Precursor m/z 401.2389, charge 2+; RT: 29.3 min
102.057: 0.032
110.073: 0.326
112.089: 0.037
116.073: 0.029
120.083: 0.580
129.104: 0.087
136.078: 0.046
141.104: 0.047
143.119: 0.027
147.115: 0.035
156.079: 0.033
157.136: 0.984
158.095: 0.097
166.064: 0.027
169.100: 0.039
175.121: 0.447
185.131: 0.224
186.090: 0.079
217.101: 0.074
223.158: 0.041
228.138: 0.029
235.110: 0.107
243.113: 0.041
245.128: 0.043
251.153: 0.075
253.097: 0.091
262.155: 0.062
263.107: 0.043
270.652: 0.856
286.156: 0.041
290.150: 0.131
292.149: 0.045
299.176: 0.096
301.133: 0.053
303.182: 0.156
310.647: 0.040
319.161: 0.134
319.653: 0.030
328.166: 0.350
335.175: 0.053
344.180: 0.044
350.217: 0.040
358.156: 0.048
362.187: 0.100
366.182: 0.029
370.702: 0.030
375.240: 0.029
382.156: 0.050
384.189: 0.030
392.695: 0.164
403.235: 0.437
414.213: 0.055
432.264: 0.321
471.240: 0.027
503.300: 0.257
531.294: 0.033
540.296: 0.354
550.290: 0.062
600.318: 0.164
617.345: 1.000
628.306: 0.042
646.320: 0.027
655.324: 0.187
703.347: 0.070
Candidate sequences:
1. AINAGISR | 99%
Modifications: none
Calculated mass: 800.4505 Da
Precursor mass error: +15.9 ppm
Observed mass: 800.463 Da
Order taken from the database: A1-I2
Fragment matches:
102.057: 0.032 [unknown]
110.073: 0.326 [unknown]
112.089: 0.037 [imm. R-NH3]
116.073: 0.029 [unknown]
120.083: 0.580 [unknown]
129.104: 0.087 [unknown]
136.078: 0.046 [unknown]
141.104: 0.047 [unknown]
143.119: 0.027 [unknown]
147.115: 0.035 [unknown]
156.079: 0.033 [unknown]
157.136: 0.984 [a2]
158.095: 0.097 [y1-NH3]
166.064: 0.027 [unknown]
169.100: 0.039 [unknown]
175.121: 0.447 [y1]
185.131: 0.224 [b2]
186.090: 0.079 [unknown]
217.101: 0.074 [unknown]
223.158: 0.041 [unknown]
228.138: 0.029 [unknown]
235.110: 0.107 [unknown]
243.113: 0.041 [NAG internal]
245.128: 0.043 [y2-NH3]
251.153: 0.075 [unknown]
253.097: 0.091 [unknown]
262.155: 0.062 [y2]
263.107: 0.043 [unknown]
270.652: 0.856 [unknown]
286.156: 0.041 [unknown]
290.150: 0.131 [unknown]
292.149: 0.045 [unknown]
299.176: 0.096 [b3]
301.133: 0.053 [unknown]
303.182: 0.156 [unknown]
310.647: 0.040 [unknown]
319.161: 0.134 [unknown]
319.653: 0.030 [unknown]
328.166: 0.350 [unknown]
335.175: 0.053 [unknown]
344.180: 0.044 [unknown]
350.217: 0.040 [unknown]
358.156: 0.048 [unknown]
362.187: 0.100 [unknown]
366.182: 0.029 [unknown]
370.702: 0.030 [unknown]
375.240: 0.029 [y3]
382.156: 0.050 [unknown]
384.189: 0.030 [unknown]
392.695: 0.164 [unknown]
403.235: 0.437 [unknown]
414.213: 0.055 [unknown]
432.264: 0.321 [y4]
471.240: 0.027 [unknown]
503.300: 0.257 [y5]
531.294: 0.033 [unknown]
540.296: 0.354 [unknown]
550.290: 0.062 [unknown]
600.318: 0.164 [y6-NH3]
617.345: 1.000 [y6]
628.306: 0.042 [unknown]
646.320: 0.027 [unknown]
655.324: 0.187 [unknown]
703.347: 0.070 [unknown]

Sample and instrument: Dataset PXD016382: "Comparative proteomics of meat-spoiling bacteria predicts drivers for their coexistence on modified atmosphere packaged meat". Conditions of this sample: material: bacterial cells; medium: meat simulation medium; time: exponential growth phase. Digested with trypsin. Fragmentation by HCD; spectra measured on Q Exactive HF-X.